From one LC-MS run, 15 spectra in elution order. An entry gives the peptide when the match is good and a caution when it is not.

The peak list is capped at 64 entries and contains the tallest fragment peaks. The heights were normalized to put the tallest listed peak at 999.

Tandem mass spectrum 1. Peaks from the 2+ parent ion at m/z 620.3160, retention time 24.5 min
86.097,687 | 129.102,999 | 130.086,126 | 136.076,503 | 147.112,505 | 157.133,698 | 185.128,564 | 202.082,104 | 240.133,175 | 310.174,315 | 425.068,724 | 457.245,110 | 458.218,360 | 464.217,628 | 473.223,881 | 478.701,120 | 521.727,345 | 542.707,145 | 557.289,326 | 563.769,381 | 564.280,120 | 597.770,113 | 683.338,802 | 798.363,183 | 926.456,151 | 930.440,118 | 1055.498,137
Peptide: LAEKDPEFYK (high, 99%)
Molecular formula: C58H86N12O18; Calculated monoisotopic mass: 1238.6183 Da; Matched intensity: 63%
Identified fragments:
mz,ion
86.097,imm L/I
129.102,y1-18
130.086,y1-17
136.076,imm Y
147.112,y1
157.133,a2
185.128,b2
310.174,y2
457.245,y3
557.289,b5
563.769,y9^2+
683.338,y5
798.363,y6
926.456,y7
1055.498,y8

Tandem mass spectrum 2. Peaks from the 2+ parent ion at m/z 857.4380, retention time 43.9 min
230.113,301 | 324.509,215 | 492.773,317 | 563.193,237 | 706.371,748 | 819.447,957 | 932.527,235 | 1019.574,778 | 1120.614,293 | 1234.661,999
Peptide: YSTQNTSIISTTIER (fairly high, 90%)
Molecular formula: C72H120N20O28; Calculated monoisotopic mass: 1712.8581 Da; Matched intensity: 85%
Identified fragments:
mz,ion
230.113,TQ internal
706.371,y6
819.447,y7
932.527,y8
1019.574,y9
1120.614,y10
1234.661,y11

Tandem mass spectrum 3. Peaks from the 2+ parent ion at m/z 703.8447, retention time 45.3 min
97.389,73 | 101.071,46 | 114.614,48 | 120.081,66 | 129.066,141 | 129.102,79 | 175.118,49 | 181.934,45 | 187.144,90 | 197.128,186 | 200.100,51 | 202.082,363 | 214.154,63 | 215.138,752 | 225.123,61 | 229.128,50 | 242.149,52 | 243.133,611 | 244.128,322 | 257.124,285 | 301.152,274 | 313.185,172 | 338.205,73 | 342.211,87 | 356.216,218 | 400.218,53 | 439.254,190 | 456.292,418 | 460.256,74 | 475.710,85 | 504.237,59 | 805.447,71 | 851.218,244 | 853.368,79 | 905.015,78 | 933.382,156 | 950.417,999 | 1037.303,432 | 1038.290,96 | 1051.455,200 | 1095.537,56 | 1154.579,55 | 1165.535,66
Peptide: ELLTPSFDNNEK (fairly high, 90%)
Molecular formula: C61H95N15O23; Calculated monoisotopic mass: 1405.6725 Da; Matched intensity: 47%
Identified fragments:
mz,ion
120.081,imm F
129.102,y1-18
215.138,a2
225.123,b2-18
243.133,b2
338.205,b3-18
356.216,b3
439.254,b4-18
475.710,y8^2+
504.237,y4
853.368,y7
933.382,y8-17
950.417,y8
1051.455,y9

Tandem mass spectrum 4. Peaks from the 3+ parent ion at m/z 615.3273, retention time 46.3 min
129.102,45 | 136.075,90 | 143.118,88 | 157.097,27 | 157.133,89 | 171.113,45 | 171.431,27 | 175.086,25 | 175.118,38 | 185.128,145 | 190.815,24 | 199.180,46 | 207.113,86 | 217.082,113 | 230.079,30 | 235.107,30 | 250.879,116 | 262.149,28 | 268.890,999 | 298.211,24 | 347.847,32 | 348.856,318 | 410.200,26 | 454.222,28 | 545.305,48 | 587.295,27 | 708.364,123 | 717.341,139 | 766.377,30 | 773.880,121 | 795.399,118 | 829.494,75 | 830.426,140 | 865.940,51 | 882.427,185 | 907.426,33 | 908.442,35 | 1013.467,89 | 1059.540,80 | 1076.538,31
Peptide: LALIEEVEKEEEERK (fairly high, 90%)
Molecular formula: C79H134N20O30; Calculated monoisotopic mass: 1842.9575 Da; Matched intensity: 21%
Identified fragments:
mz,ion
129.102,y1-18
157.133,a2
185.128,b2
298.211,b3
410.200,y6^2+
717.341,y11^2+
773.880,y12^2+
830.426,y13^2+
865.940,y14^2+
1076.538,y8

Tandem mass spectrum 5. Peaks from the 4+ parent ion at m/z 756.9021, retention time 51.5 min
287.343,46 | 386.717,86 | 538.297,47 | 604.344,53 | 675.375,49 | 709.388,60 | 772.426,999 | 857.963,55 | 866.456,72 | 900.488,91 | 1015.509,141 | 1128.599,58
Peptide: NKTELVHGPVTAGLGSSTFLDGAPASSAAIR (fairly high, 90%)
Molecular formula: C131H214N38O44; Calculated monoisotopic mass: 3023.5676 Da; Matched intensity: 94%
Identified fragments:
mz,ion
386.717,y8^2+
538.297,b10^2+
604.344,y6
675.375,y7
709.388,b14^2+
772.426,y8
866.456,b18-18^2+
900.488,y10
1015.509,y11
1128.599,y12

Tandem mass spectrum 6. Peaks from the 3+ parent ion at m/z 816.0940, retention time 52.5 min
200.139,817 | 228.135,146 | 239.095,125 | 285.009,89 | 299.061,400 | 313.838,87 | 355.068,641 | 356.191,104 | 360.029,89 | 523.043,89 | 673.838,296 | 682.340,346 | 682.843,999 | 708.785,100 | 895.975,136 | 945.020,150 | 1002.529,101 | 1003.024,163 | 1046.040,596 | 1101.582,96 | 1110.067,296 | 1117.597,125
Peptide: NLQSDVSTQSLRPVFSSNTLPR (low, 60%) or something else (low, 40%)
Identified fragments:
mz,ion
200.139,a2
228.135,b2
356.191,b3
945.020,y17^2+
1002.529,y18^2+
1003.024,y18^2+ isotope
1046.040,y19^2+
1110.067,y20^2+
1117.597,y10

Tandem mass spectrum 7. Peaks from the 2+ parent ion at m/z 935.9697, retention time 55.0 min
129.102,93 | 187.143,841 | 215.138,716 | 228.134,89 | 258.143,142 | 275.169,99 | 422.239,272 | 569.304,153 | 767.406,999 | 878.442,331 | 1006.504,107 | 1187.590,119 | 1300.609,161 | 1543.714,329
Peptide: TLINENYQQPTFFQK (high, 99%)
Molecular formula: C86H127N21O26; Calculated monoisotopic mass: 1869.9261 Da; Matched intensity: 94%
Identified fragments:
mz,ion
129.102,y1-18
187.143,a2
215.138,b2
228.134,IN internal
258.143,y2-17
275.169,y2
422.239,y3
569.304,y4
767.406,y6
878.442,y7-17
1006.504,y8-17
1543.714,y12

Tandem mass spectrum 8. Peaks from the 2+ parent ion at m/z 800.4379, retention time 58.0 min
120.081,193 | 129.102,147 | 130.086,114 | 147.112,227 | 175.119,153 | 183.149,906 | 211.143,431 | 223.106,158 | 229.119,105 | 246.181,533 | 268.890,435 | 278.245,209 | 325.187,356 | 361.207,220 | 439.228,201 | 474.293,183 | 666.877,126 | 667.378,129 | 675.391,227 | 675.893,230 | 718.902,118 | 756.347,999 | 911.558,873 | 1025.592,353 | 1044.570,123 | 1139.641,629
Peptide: YSPINNPNLILDVK (high, 99%)
Molecular formula: C73H118N18O22; Calculated monoisotopic mass: 1598.8668 Da; Matched intensity: 75%
Identified fragments:
mz,ion
129.102,y1-18
130.086,y1-17
147.112,y1
183.149,PI-28 internal
211.143,PI internal
223.106,a2
229.119,LD internal
246.181,y2
325.187,PIN internal
361.207,y3
439.228,PINN internal
474.293,y4
666.877,y12-17^2+
667.378,y12-17^2+ isotope
675.391,y12^2+
675.893,y12^2+ isotope
718.902,y13^2+
911.558,y8
1025.592,y9
1139.641,y10

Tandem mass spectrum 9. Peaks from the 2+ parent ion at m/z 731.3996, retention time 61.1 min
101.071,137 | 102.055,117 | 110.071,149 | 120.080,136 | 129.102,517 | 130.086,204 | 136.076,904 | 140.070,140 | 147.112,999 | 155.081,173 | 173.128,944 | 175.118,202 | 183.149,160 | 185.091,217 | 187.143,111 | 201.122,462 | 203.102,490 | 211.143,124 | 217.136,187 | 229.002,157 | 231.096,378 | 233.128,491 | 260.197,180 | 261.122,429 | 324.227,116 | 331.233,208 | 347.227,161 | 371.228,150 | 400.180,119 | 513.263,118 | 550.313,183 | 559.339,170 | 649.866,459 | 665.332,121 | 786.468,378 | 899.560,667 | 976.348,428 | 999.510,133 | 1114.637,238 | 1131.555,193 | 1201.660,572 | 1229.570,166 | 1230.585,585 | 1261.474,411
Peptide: YPSSQINLLDAIK (high, 99%)
Molecular formula: C66H108N16O21; Calculated monoisotopic mass: 1460.7875 Da; Matched intensity: 54%
Identified fragments:
mz,ion
101.071,imm Q
129.102,y1-18
130.086,y1-17
136.076,imm Y
147.112,y1
185.091,PS internal
233.128,a2
260.197,y2
261.122,b2
331.233,y3
400.180,PSSQ internal
513.263,PSSQI internal
559.339,y5
649.866,y12^2+
786.468,y7
899.560,y8
999.510,b9-17
1114.637,y10
1131.555,b10
1201.660,y11

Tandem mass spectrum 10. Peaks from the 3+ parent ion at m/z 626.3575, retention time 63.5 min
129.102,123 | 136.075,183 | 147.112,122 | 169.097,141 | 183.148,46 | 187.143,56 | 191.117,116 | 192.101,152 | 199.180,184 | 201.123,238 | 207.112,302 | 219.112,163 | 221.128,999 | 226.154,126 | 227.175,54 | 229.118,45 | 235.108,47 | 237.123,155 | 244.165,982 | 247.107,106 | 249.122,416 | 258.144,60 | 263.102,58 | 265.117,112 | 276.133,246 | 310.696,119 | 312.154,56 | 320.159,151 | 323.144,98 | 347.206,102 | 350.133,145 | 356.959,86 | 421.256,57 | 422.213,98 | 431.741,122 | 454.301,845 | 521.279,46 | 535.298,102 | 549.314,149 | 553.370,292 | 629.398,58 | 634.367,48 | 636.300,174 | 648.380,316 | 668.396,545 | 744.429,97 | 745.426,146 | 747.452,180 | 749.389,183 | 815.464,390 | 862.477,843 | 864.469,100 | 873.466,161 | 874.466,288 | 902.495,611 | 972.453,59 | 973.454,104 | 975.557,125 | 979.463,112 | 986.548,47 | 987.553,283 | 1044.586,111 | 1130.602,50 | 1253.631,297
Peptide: ILGHQVVDISFDVPLPK (high, 99%)
Molecular formula: C88H141N21O24; Calculated monoisotopic mass: 1876.0458 Da; Matched intensity: 56%
Identified fragments:
mz,ion
129.102,y1-18
147.112,y1
199.180,a2
201.123,IS internal
207.112,SF-28 internal
226.154,y2-18
227.175,b2
229.118,DI internal
235.108,SF internal
244.165,y2
263.102,FD internal
312.154,DVP internal
323.144,GHQ internal
350.133,SFD internal
421.256,b4
422.213,GHQV internal
431.741,b8^2+
454.301,y4
549.314,b5
553.370,y5
648.380,b6
668.396,y6
747.452,b7
815.464,y7
862.477,b8
902.495,y8
975.557,b9
1044.586,b10-18
1130.602,y10

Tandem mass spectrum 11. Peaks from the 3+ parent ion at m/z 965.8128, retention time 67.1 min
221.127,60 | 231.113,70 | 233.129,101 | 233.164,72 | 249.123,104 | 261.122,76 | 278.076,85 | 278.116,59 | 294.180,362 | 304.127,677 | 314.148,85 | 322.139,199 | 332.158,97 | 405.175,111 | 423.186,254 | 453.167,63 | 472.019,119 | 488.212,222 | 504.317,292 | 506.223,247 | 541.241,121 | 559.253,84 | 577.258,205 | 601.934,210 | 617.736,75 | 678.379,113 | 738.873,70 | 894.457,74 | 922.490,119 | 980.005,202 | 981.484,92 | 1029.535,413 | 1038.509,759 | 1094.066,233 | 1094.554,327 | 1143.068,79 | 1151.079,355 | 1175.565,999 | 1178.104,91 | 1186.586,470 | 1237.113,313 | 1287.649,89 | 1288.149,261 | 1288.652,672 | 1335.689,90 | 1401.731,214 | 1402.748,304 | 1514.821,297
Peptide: SSFTTANEVDSEILLLHGSSESSPIFK (high, 99%)
Molecular formula: C127H199N31O46; Calculated monoisotopic mass: 2894.4185 Da; Matched intensity: 77%
Identified fragments:
mz,ion
221.127,FT-28 internal
231.113,FT-18 internal
249.123,FT internal
294.180,y2
304.127,b3-18
322.139,b3
405.175,b4-18
423.186,b4
504.317,y4
506.223,b5-18
577.258,b6-18
678.379,y6
894.457,y8
922.490,y17^2+
980.005,y18^2+
981.484,y9
1029.535,y19^2+
1038.509,y10
1094.066,y20^2+
1151.079,y21^2+
1175.565,y11
1186.586,y22^2+
1237.113,y23^2+
1287.649,y24^2+
1288.149,y24^2+ isotope
1288.652,y12
1401.731,y13
1514.821,y14

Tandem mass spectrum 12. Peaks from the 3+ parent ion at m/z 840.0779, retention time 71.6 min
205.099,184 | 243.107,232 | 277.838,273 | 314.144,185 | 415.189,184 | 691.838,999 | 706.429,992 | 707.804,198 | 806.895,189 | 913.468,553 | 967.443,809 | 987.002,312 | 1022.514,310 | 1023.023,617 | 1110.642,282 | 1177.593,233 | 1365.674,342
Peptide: MTNQAFLTFVTQEEADRFLEK (low, 60%) or something else (low, 40%)
Identified fragments:
mz,ion
205.099,a2
314.144,NQA internal
913.468,y15^2+
987.002,y16^2+
1022.514,y17^2+
1023.023,y17^2+ isotope
1365.674,y11

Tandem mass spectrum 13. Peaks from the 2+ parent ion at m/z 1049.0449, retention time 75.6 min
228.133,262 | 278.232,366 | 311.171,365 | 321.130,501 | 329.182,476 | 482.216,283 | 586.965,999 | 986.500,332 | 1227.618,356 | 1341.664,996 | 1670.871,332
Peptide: LNTVTNLNEIDFTNIFTK (low, 60%) or something else (low, 40%)
Identified fragments:
mz,ion
228.133,b2
311.171,b3-18
329.182,b3
1227.618,b11
1341.664,y11

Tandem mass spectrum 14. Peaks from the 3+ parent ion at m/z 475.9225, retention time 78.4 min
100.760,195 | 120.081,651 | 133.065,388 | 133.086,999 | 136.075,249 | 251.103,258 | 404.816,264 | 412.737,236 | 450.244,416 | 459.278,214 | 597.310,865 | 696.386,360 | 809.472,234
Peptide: DYQPLIVFFQR (fairly high, 90%)
Molecular formula: C69H100N16O17; Calculated monoisotopic mass: 1424.7452 Da; Matched intensity: 57%
Identified fragments:
mz,ion
120.081,imm F
136.075,imm Y
251.103,a2
450.244,y3
597.310,y4
696.386,y5
809.472,y6

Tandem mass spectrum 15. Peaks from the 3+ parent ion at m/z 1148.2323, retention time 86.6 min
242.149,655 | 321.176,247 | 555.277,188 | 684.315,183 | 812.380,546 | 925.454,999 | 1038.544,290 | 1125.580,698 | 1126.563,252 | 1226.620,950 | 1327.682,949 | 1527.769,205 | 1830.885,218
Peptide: LQLSSTDYGNFLSSVSSESLTTSLIQEYASSK (fairly high, 90%)
Molecular formula: C149H236N36O57; Calculated monoisotopic mass: 3441.6675 Da; Matched intensity: 96%
Identified fragments:
mz,ion
242.149,b2
321.176,y3
555.277,y5
684.315,y6
812.380,y7
925.454,y8
1038.544,y9
1125.580,y10
1226.620,y11
1327.682,y12
1527.769,y14
1830.885,y17

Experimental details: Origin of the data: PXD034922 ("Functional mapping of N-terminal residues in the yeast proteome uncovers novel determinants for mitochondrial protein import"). This one is from Saccharomyces cerevisiae. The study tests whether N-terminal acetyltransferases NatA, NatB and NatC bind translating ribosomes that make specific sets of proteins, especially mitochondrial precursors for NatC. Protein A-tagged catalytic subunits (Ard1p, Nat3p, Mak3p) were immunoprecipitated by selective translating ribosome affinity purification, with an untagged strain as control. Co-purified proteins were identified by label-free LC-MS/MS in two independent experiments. Experimental condition: strain: BY4741; material: cells; genotype: NAT3-protein A tagged; treatment: bait Nat3p (NatB); extract: IgG affinity purification of translating ribosomes (sel-TRAP). The protease here was trypsin. Acquisition: HCD on Q Exactive.